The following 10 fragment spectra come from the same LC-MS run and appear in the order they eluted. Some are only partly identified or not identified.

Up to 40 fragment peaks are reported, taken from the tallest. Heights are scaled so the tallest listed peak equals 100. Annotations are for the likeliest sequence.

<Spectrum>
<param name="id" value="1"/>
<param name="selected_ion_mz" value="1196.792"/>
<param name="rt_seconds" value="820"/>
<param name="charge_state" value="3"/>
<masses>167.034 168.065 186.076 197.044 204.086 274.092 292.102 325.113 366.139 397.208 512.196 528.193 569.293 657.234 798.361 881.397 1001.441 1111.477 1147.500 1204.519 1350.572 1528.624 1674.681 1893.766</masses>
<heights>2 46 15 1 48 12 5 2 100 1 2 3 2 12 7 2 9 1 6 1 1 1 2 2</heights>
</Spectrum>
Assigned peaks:
* 397.208 = y3 +SYK
* 569.293 = y5 +TA
* 168.065 = HexNAc-2H2O oxonium
* 186.076 = HexNAc-H2O oxonium
* 204.086 = HexNAc oxonium
* 274.092 = NeuAc-H2O oxonium
* 292.102 = NeuAc oxonium
* 366.139 = HexHexNAc oxonium
* 512.196 = HexHexNAcFuc oxonium
* 528.193 = Hex2HexNAc oxonium
* 657.234 = HexHexNAcNeuAc oxonium
* 798.361 = Y0
* 1001.441 = Y1
* 1147.500 = Y1+Fuc
* 1204.519 = Y2
* 1350.572 = Y2+Fuc
* 1528.624 = Y4
Suggested sequence: N(HexNAc6Hex7Fuc1NeuAc1)DTASYK
How sure: 0.90
Elemental formula: C140H226N16O91
Bond coverage: 2 of 6
Residues the ladder does not order: N1-D2, T3-A4, S5-K7

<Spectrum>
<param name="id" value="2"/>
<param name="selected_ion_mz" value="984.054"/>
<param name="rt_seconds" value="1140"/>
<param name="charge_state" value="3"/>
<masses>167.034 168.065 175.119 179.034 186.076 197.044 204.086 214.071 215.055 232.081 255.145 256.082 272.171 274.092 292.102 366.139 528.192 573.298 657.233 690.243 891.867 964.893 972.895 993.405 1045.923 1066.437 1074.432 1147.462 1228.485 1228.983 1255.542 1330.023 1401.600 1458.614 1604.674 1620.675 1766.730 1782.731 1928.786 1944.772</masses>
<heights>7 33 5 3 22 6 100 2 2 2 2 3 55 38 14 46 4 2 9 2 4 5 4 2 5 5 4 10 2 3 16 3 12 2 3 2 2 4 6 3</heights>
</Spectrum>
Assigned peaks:
* 175.119 = y1 +R
* 272.171 = y2 +P
* 573.298 = y5 +SVD
* 255.145 = y2-NH3
* 168.065 = HexNAc-2H2O oxonium
* 186.076 = HexNAc-H2O oxonium
* 204.086 = HexNAc oxonium
* 274.092 = NeuAc-H2O oxonium
* 292.102 = NeuAc oxonium
* 366.139 = HexHexNAc oxonium
* 528.192 = Hex2HexNAc oxonium
* 657.233 = HexHexNAcNeuAc oxonium
* 891.867 = Y4++
* 972.895 = Y5++
* 1255.542 = Y1
* 1401.600 = Y1+Fuc
* 1458.614 = Y2
* 1604.674 = Y2+Fuc
* 1620.675 = Y3
* 1782.731 = Y4
* 1944.772 = Y5
Suggested sequence: SYN(HexNAc4Hex4Fuc1NeuAc1)DSVDPR
How sure: 0.90
Elemental formula: C116H184N18O70
Bond coverage: 3 of 8
Residues the ladder does not order: S1-D4, S5-D7

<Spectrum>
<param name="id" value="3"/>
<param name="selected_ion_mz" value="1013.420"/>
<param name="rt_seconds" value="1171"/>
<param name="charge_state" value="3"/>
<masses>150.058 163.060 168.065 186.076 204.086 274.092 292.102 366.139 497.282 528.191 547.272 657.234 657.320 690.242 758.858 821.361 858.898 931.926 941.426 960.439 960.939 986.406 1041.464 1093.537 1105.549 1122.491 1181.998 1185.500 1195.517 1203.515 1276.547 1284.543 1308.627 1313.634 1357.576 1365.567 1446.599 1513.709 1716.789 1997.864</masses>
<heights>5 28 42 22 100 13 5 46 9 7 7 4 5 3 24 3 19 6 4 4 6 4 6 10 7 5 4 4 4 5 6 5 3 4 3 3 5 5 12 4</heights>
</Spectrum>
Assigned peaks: none
Suggested sequence: no confident match

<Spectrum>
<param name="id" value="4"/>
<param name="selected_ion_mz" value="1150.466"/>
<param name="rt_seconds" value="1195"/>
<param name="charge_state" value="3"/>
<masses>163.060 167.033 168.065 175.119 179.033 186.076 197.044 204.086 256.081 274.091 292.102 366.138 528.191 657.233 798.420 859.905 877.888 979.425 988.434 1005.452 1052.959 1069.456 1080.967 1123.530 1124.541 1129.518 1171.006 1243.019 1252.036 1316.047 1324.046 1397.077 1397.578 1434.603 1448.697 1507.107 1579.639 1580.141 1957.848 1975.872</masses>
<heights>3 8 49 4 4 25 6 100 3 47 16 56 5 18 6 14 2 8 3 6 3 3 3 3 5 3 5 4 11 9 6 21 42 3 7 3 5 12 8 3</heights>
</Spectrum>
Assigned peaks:
* 175.119 = y1 +R
* 798.420 = y7
* 1129.518 = y10 +SED
* 1434.603 = b13-H2O
* 168.065 = HexNAc-2H2O oxonium
* 186.076 = HexNAc-H2O oxonium
* 204.086 = HexNAc oxonium
* 274.091 = NeuAc-H2O oxonium
* 292.102 = NeuAc oxonium
* 366.138 = HexHexNAc oxonium
* 528.191 = Hex2HexNAc oxonium
* 657.233 = HexHexNAcNeuAc oxonium
* 877.888 = Y0++
* 979.425 = Y1++
* 1080.967 = Y2++
* 1243.019 = Y4++
* 1324.046 = Y5++
* 1957.848 = Y1
Suggested sequence: GYYN(HexNAc3Hex4Fuc1NeuAc1)QSEDGSHTLQR
How sure: 0.90
Elemental formula: C138H213N27O75
Bond coverage: 3 of 14
Residues the ladder does not order: G1-Q5, S6-D8, G9-Q14

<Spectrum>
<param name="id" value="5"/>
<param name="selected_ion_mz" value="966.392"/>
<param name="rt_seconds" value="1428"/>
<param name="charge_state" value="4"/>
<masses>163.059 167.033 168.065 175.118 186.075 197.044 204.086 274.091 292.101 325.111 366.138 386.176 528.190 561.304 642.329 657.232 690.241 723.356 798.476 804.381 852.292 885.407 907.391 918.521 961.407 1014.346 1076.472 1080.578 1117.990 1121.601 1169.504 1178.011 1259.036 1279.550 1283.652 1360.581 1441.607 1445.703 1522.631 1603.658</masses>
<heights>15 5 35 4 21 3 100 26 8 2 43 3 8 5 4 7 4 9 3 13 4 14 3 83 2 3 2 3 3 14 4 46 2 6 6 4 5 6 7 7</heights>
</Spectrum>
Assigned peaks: none
Suggested sequence: unidentified

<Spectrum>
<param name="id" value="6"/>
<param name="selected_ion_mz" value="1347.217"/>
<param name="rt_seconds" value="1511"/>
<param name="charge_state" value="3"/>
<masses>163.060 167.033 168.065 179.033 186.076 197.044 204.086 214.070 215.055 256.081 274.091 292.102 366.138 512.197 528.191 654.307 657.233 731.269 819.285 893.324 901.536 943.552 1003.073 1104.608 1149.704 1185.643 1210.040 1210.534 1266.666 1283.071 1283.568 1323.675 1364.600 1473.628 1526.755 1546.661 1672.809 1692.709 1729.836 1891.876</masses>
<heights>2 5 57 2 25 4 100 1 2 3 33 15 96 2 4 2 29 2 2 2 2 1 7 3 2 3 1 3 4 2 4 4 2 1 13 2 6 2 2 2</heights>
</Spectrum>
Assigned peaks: none
Suggested sequence: not identified

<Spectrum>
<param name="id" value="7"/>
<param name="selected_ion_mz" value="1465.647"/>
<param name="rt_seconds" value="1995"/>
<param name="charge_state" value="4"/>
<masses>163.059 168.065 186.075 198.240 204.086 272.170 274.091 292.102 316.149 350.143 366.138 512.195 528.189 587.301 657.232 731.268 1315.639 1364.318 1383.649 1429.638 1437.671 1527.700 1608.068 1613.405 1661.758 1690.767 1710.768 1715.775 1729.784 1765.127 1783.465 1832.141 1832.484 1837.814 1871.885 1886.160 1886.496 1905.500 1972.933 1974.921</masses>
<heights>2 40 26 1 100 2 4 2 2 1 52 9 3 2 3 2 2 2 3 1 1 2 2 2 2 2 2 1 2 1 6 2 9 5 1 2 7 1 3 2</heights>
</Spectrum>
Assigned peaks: none
Suggested sequence: unknown

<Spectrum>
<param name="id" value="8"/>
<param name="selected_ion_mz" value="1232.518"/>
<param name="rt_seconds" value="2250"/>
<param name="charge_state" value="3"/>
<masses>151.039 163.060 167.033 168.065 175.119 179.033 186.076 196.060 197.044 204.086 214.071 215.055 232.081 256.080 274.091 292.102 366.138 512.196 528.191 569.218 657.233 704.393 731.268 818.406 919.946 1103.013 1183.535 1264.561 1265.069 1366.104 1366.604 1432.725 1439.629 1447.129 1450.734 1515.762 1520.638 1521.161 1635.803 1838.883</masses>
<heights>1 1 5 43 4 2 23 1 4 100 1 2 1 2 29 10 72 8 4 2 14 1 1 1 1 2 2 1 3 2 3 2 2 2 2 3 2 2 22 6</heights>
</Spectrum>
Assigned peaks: none
Suggested sequence: not identified

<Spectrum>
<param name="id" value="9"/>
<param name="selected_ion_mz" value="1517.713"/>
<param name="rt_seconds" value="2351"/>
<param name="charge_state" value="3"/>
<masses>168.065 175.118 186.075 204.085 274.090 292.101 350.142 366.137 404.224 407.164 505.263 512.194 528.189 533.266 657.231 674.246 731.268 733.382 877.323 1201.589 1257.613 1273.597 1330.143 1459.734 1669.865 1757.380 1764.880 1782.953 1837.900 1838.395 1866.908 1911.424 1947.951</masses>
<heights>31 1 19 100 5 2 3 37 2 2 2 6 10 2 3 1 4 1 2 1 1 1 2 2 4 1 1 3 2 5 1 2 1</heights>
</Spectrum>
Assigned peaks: none
Suggested sequence: not identified

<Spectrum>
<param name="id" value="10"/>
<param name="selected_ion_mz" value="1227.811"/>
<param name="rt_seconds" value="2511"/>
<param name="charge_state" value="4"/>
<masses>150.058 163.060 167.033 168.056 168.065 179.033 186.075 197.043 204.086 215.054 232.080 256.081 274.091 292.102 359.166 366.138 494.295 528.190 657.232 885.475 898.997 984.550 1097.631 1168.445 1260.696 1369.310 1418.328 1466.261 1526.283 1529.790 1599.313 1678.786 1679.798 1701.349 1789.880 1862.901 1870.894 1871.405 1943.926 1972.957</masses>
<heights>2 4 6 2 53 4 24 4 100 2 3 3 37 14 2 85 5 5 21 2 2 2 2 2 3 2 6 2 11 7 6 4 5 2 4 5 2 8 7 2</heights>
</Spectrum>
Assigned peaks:
* 359.166 = b3 +RSD
* 885.475 = b8
* 984.550 = b9 +V
* 1097.631 = b10 +L
* 1260.696 = b11 +Y
* 1529.790 = b14 +GPD
* 168.065 = HexNAc-2H2O oxonium
* 186.075 = HexNAc-H2O oxonium
* 204.086 = HexNAc oxonium
* 274.091 = NeuAc-H2O oxonium
* 292.102 = NeuAc oxonium
* 366.138 = HexHexNAc oxonium
* 528.190 = Hex2HexNAc oxonium
* 657.232 = HexHexNAcNeuAc oxonium
* 1526.283 = Y1++
* 1599.313 = Y1+Fuc++
* 1789.880 = Y4++
* 1870.894 = Y5++
* 1871.405 = Y5++ isotope
Suggested sequence: RSDSVILNVLYGPDAPTISPLN(HexNAc4Hex5Fuc1NeuAc1)TSYR
How sure: 0.90
Elemental formula: C205H331N39O98
Bond coverage: 6 of 25
Residues the ladder does not order: R1-D3, S4-N8, G12-D14, A15-R26

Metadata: Digested with trypsin. Fragmentation by HCD.